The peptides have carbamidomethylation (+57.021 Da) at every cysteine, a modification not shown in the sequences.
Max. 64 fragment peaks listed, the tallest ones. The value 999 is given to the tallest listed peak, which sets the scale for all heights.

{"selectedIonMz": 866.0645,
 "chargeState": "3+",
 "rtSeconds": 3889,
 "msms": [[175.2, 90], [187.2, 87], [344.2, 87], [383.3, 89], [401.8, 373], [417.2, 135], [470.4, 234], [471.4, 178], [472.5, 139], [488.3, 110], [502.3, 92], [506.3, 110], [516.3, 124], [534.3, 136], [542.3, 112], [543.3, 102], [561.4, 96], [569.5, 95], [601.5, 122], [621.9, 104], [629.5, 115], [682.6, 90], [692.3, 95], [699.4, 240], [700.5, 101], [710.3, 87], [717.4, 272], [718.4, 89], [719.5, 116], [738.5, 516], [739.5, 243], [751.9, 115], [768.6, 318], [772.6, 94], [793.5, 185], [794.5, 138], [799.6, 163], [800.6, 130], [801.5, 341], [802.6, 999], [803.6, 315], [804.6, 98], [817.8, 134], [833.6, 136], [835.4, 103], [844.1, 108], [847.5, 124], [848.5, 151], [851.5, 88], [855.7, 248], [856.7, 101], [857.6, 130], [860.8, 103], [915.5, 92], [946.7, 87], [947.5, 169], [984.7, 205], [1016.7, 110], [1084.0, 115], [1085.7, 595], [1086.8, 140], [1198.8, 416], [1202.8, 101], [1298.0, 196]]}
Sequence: TGQSQSQPM(ox)CSSVDATLPM(ox)VNLGR, probable
Mods: oxidation on M9 and oxidation on M19 | Formula: C103H174N32O40S3 | Theoretical neutral mass: 2595.1727 Da | Precursor error: -0.4 ppm | Matched intensity: 27% | Cleavages seen: 8 of 23 | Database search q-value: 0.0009 | Measured neutral mass: 2595.172 Da | Residues whose order the peaks leave open: T1-Q5, S6-Q7, P8-C10, S11-A15, M19-G23
Assigned peaks: y1+ (175.2), y7+ (802.6), y7++ (401.8), y8+ (915.5), y9+ (1016.7), y14++ (738.5), b5+ (502.3), b7+ (717.4), b18++ (946.7), b7+ iso1 (718.4), y7+ iso1 (803.6)

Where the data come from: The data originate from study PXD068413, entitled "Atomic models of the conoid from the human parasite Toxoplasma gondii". Origin (species): Toxoplasma gondii. Proteins were digested with trypsin. Instrument: Orbitrap Eclipse. Fragment m/z values are accurate only to about 0.5.